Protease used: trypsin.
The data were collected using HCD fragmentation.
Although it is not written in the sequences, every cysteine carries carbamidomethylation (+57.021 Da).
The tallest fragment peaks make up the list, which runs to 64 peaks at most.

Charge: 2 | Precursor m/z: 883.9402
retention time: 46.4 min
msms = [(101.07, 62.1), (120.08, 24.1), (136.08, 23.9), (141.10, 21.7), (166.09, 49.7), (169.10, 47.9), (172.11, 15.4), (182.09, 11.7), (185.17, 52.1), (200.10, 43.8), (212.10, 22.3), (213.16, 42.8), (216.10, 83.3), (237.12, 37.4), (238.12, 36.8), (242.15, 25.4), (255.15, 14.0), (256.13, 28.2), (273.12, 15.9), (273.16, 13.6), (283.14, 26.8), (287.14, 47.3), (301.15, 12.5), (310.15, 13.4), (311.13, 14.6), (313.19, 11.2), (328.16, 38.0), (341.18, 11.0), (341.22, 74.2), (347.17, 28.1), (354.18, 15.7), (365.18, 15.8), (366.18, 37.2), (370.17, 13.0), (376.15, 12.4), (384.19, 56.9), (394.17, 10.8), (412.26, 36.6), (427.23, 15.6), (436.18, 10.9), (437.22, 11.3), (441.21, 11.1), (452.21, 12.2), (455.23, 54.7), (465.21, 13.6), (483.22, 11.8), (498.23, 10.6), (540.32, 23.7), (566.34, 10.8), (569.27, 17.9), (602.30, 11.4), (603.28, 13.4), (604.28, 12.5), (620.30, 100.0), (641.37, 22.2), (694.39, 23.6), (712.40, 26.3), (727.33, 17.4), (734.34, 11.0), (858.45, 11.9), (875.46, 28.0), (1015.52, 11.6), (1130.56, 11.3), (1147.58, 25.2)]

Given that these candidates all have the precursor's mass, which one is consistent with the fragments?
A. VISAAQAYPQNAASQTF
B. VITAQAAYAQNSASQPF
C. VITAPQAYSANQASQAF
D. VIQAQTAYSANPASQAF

Option D.

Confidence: 99%
Explained peaks:
166.09: y1
237.12: y2
365.18: y3
452.21: y4
620.30: y6
734.34: y7
213.16: b2
341.22: b3
412.26: b4
540.32: b5
641.37: b6
712.40: b7
875.46: b8
1147.58: b11
347.17: y3-H2O
602.30: y6-H2O
603.28: y6-NH3
694.39: b7-H2O
1015.52: b10-H2O
1130.56: b11-NH3
185.17: a2
141.10: int(PA-CO)
169.10: int(PA)
172.11: int(QA-CO)
200.10: int(QA)
212.10: int(NP)
216.10: int(SQ)
238.12: int(PAS-H2O)
242.15: int(IQ)
256.13: int(PAS)
273.12: int(SAN)
283.14: int(ANP)
287.14: int(ASQ)
301.15: int(AQT)
313.19: int(IQA)
328.16: int(QAQ)
354.18: int(ANPA)
370.17: int(SANP)
384.19: int(PASQ)
455.23: int(PASQA)
101.07: immonium Q
120.08: immonium F
136.08: immonium Y